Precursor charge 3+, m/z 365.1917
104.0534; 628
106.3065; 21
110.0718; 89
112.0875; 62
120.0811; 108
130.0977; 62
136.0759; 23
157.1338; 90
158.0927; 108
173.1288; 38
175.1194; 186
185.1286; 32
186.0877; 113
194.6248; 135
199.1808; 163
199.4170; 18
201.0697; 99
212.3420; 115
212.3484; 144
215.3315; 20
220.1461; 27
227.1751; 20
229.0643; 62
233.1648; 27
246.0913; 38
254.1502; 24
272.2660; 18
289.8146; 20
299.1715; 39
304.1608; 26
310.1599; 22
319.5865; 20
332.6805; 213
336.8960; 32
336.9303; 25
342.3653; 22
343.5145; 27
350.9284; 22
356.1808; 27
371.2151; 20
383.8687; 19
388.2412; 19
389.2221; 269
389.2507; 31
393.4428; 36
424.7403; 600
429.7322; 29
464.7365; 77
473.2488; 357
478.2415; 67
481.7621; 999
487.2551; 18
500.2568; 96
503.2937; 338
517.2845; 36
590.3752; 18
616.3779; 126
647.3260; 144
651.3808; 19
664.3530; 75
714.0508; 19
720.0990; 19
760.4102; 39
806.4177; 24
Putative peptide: MNALFEGRR
Confidence: 0.99
Modified residues: none
Elemental formula: C46H76N16O13S
Mass error: +3.1 ppm
Taxon: Homo sapiens
Precursor neutral mass: 1092.553 Da
Residues the ladder does not order: G7-R8
Assignments:
104.0534; 628 Imm-M
106.3065; 21 unassigned
110.0718; 89 unassigned
112.0875; 62 Imm-R-NH3
120.0811; 108 Imm-F
130.0977; 62 unassigned
136.0759; 23 unassigned
157.1338; 90 internal-AL-CO
158.0927; 108 y1-NH3+
173.1288; 38 unassigned
175.1194; 186 y1+
185.1286; 32 internal-AL
186.0877; 113 internal-NA
194.6248; 135 y3++
199.1808; 163 unassigned
199.4170; 18 unassigned
201.0697; 99 unassigned
212.3420; 115 unassigned
212.3484; 144 unassigned
215.3315; 20 unassigned
220.1461; 27 unassigned
227.1751; 20 unassigned
229.0643; 62 b2-NH3+
233.1648; 27 unassigned
246.0913; 38 b2+
254.1502; 24 unassigned
272.2660; 18 unassigned
289.8146; 20 unassigned
299.1715; 39 internal-NAL
304.1608; 26 unassigned
310.1599; 22 unassigned
319.5865; 20 unassigned
332.6805; 213 y5++
336.8960; 32 unassigned
336.9303; 25 unassigned
342.3653; 22 unassigned
343.5145; 27 unassigned
350.9284; 22 unassigned
356.1808; 27 unassigned
371.2151; 20 y3-NH3+
383.8687; 19 unassigned
388.2412; 19 y3+
389.2221; 269 y6++
389.2507; 31 unassigned
393.4428; 36 unassigned
424.7403; 600 y7++
429.7322; 29 unassigned
464.7365; 77 unassigned
473.2488; 357 y8-NH3++
478.2415; 67 unassigned
481.7621; 999 y8++
487.2551; 18 unassigned
500.2568; 96 y4-NH3+
503.2937; 338 unassigned
517.2845; 36 y4+
590.3752; 18 unassigned
616.3779; 126 unassigned
647.3260; 144 y5-NH3+
651.3808; 19 unassigned
664.3530; 75 y5+
714.0508; 19 unassigned
720.0990; 19 unassigned
760.4102; 39 y6-NH3+
806.4177; 24 unassigned

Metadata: The sample was prepared from Homo sapiens. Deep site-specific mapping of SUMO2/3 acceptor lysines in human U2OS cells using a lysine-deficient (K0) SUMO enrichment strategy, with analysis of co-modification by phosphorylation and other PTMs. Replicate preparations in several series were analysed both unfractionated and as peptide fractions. Proteins were proteolysed with trypsin. Fragmentation used: HCD.